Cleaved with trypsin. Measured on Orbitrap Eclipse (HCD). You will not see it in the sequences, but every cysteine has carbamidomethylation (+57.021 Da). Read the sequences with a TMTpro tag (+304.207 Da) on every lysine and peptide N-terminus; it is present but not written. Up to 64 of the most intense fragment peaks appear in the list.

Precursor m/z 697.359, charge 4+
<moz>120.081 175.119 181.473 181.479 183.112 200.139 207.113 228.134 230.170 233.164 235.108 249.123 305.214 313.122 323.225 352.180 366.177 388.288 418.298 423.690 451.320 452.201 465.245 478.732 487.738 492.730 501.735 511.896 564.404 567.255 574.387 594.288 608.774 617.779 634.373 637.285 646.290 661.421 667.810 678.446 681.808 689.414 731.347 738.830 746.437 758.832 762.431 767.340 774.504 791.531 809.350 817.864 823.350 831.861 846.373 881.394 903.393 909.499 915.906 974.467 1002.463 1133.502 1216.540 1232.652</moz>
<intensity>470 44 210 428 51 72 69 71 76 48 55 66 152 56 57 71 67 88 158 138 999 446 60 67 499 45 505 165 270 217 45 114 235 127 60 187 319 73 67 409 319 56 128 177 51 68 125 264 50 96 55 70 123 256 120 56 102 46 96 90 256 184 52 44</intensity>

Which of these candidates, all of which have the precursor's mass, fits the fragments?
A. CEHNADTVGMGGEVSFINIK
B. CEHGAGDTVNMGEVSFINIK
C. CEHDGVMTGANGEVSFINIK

Result: C, CEHDGVMTGANGEVSFINIK.

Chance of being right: 99%
Identified fragments:
mz,ion
451.320,y1
501.735,b6++
120.081,imm(F)
452.201,b5++
678.446,y3
646.290,b9++
681.808,b10++
564.404,y2
767.340,b12++
831.861,b13++
1002.463,b6
608.774,b8-H2O++
567.255,b7++
637.285,b9-H2O++
1133.502,b7
738.830,b11++
305.214,intact tag
423.690,b4++
731.347,b3
617.779,b8++
823.350,b13-NH3++
846.373,b4
594.288,b2
903.393,b5
791.531,y4
915.906,b15-H2O++
974.467,a6
661.421,y3-NH3
200.139,int(IN-CO)
228.134,int(IN)
207.113,int(SF-CO)
758.832,b12-NH3++
366.177,b3++
465.245,b1
881.394,b14++
235.108,int(SF)
1216.540,b8-H2O
774.504,y4-NH3
492.730,b6-H2O++